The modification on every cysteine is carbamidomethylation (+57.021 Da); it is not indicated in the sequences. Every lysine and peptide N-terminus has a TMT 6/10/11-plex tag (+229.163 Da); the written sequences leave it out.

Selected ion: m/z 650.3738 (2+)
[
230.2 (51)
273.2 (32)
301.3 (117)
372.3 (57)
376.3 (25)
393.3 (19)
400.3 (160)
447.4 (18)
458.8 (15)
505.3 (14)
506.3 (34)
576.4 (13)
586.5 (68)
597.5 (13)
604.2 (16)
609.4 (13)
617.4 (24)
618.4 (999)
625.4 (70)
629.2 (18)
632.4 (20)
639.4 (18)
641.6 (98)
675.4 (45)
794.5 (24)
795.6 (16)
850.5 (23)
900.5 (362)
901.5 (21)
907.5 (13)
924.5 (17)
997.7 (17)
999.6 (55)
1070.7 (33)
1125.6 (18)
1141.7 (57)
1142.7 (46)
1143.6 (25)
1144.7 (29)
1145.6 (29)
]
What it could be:
- AVPQPGAFQR (confidence 99%)
Mods: only the fixed ones
Chemical formula: C56[13C]4H95N16[15N]O15
Precursor error: +2.5 ppm
Explained intensity: 39%
Cleavages seen: 6 of 9
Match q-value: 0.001
Source protein: Uncharacterized protein C15orf39 (C15orf39, Q6ZRI6)
Residues: 406-415
Species: Homo sapiens
Neutral mass: 1298.733 Da
Residues the ladder does not order: P3-Q4, P5-A7
Fragment annotation:
* 273.2 = a1
* 301.3 = b1
* 372.3 = a2
* 400.3 = b2
* 625.4 = b4
* 641.6 = precursor-H2O^2
* 675.4 = y6
* 850.5 = b7
* 900.5 = y8
* 901.5 = y8 13C
* 997.7 = b8
* 999.6 = y9
* 1125.6 = b9

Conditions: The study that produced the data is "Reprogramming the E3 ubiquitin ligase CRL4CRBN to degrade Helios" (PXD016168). Sample source (organism): Homo sapiens. Protein cleavage by trypsin. Data were collected with CID fragmentation on Orbitrap Fusion Lumos. Fragment m/z values are accurate only to about 0.5.